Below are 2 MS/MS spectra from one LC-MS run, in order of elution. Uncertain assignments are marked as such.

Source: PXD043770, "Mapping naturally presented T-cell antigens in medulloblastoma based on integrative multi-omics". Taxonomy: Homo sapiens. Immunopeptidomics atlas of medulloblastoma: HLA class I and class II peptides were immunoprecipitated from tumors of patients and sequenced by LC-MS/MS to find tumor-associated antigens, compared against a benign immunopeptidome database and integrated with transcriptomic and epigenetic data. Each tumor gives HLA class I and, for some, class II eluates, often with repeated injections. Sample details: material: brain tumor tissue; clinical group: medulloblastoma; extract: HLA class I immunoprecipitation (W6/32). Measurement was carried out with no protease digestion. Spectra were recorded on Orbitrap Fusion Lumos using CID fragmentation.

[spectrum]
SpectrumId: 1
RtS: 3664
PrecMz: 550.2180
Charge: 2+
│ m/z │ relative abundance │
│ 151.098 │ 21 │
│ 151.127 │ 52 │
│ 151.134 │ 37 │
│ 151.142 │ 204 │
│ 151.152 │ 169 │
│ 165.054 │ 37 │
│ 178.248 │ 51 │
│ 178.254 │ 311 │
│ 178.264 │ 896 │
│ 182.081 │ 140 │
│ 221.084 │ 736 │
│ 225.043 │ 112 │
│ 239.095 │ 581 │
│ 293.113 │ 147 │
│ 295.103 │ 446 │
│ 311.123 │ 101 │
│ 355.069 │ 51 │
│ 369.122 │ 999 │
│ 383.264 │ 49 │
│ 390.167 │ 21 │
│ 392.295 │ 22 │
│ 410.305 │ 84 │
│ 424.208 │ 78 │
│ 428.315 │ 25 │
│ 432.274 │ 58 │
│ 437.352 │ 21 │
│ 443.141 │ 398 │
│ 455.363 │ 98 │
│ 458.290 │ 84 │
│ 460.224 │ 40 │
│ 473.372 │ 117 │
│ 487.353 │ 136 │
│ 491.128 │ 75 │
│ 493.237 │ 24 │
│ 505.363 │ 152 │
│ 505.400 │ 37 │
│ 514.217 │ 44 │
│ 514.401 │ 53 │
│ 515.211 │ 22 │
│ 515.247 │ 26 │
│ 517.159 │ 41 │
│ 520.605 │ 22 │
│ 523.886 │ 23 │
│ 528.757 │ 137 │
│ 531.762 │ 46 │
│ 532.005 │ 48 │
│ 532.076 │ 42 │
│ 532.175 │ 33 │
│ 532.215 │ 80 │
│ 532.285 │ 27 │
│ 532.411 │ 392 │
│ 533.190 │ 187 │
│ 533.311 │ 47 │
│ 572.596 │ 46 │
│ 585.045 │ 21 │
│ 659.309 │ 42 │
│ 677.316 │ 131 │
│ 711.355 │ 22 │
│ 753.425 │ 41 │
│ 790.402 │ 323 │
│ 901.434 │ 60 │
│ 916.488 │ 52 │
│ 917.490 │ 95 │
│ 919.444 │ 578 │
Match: no reliable match
Precursor neutral mass: 1098.421 Da
Some peaks fit a peptide that may have been co-isolated: ELM(ox)SSLIEY (2+), giving 182.081 = y1; 311.123 = y2; 390.167 = b3; 424.208 = y3; 677.316 = b6; 711.355 = y6; 790.402 = b7; 919.444 = b8

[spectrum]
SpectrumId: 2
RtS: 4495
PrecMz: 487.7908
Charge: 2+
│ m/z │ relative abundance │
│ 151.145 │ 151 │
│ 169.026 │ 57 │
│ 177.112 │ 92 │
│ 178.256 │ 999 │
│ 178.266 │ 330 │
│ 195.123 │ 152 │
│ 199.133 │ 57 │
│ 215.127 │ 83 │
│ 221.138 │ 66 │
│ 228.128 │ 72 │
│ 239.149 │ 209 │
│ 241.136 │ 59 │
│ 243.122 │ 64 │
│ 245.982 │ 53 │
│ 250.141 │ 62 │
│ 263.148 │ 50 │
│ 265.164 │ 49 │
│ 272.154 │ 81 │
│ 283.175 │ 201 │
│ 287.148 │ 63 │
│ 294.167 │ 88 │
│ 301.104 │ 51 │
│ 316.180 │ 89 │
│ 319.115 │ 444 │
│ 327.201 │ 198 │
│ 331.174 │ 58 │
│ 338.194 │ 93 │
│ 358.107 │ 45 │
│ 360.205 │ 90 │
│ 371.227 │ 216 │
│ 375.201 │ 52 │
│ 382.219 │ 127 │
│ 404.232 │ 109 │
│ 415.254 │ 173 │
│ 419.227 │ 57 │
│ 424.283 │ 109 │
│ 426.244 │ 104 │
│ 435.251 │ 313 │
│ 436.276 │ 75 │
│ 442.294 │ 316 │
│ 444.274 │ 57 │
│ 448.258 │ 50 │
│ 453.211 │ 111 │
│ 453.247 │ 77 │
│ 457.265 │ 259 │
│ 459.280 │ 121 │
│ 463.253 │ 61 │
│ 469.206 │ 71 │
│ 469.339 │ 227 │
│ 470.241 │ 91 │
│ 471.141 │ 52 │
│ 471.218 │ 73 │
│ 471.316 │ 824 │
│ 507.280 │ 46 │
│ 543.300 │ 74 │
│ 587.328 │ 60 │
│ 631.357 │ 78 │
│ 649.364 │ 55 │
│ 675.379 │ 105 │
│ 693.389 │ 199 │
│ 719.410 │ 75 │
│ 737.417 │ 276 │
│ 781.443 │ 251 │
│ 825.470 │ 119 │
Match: not identified
Precursor neutral mass: 973.567 Da